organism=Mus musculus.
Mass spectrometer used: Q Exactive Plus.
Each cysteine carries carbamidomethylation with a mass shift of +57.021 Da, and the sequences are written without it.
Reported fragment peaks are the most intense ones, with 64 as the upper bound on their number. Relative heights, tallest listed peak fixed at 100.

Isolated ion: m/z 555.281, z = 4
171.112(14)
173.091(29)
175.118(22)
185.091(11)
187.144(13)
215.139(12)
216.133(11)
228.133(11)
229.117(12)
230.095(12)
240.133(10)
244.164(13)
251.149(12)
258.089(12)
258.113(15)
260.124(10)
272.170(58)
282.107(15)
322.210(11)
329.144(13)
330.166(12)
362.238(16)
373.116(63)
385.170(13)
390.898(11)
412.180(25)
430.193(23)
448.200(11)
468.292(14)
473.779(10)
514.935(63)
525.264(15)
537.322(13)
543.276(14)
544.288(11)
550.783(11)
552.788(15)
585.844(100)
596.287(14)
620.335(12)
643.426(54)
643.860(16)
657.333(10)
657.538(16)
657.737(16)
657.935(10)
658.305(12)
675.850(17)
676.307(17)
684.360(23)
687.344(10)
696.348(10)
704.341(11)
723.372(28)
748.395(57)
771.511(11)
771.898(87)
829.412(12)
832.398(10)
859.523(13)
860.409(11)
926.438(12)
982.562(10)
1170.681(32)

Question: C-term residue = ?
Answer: That is lysine (K).

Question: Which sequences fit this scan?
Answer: TASSTLDPCDPSSQKPAISKK
Confidence in the match: high

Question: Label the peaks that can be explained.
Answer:
b2	173.091
int PS	185.091
int TL-CO	187.144
int TL	215.139
int SK	216.133
int LD	229.117
int PC-CO	230.095
int PC	258.089
b3	260.124
y6++	322.210
b4-H2O	329.144
int TLD	330.166
y3	362.238
int DPC	373.116
y11+++	390.898
b5-H2O	430.193
b5	448.200
y14+++	514.935
y10++	537.322
b6-H2O	543.276
y11++	585.844
b7-H2O	658.305
b7	676.307
y13++	723.372
y7	771.511
y14++	771.898
y15++	829.412
y11	1170.681

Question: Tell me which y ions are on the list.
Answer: y3, y6, y7, y10, y11, y13, y14 and y15.

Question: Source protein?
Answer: Ribosomal RNA processing protein 1 homolog B (Rrp1b, Q91YK2), residues 549 to 569.

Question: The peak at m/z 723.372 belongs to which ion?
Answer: m/z 723.372 = y13++; the last 13 residues (CDPSSQKPAISKK), charge 2+.

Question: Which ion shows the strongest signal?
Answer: Assignment for m/z 585.844: y11++, i.e. the last 11 residues (PSSQKPAISKK), charge 2+.